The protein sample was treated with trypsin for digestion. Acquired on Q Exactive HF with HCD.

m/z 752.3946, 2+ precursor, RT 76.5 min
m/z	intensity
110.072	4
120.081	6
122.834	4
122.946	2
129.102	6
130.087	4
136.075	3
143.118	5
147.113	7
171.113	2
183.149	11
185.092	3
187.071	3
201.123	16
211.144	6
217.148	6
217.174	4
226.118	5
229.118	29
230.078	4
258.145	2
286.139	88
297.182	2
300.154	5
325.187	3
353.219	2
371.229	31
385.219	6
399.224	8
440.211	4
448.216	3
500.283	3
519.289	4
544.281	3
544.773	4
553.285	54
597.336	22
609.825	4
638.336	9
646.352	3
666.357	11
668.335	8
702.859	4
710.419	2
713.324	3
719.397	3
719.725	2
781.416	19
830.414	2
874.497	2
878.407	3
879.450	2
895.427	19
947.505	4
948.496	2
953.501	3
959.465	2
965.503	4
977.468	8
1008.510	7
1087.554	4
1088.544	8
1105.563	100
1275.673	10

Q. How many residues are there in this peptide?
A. Length: 13 residues.

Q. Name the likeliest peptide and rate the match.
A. {"VEGLPINDFSREK": 0.99}

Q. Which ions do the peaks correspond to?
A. 147.113 is y1 | 519.289 is y4 | 666.357 is y5 | 895.427 is y7 | 448.216 is y7++ | 1008.510 is y8 | 1105.563 is y9 | 553.285 is y9++ | 609.825 is y10++ | 1275.673 is y11 | 638.336 is y11++ | 702.859 is y12++ | 229.118 is b2 | 286.139 is b3 | 399.224 is b4 | 129.102 is y1-H2O | 130.087 is y1-NH3 | 878.407 is y7-NH3 | 1087.554 is y9-H2O | 1088.544 is y9-NH3 | 544.281 is y9-H2O++ | 544.773 is y9-NH3++ | 201.123 is a2 | 258.145 is a3 | 371.229 is a4 | 143.118 is GL-CO internal | 171.113 is GL internal | 183.149 is LP-CO internal | 187.071 is EG internal | 211.144 is LP internal | 230.078 is ND internal | 300.154 is EGL internal | 325.187 is PIN internal | 440.211 is PIND internal | 120.081 is imm F

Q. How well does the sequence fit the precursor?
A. Compared with the calculated m/z (752.3937), the error amounts to +1.2 ppm.

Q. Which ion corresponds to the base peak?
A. m/z 1105.563 is identified as y9, representing the last 9 residues (PINDFSREK), charge 1+.

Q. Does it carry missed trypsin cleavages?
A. 1 left uncut: after R11.

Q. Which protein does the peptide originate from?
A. Malate dehydrogenase, cytoplasmic (Mdh1, P14152), residues 300 to 312.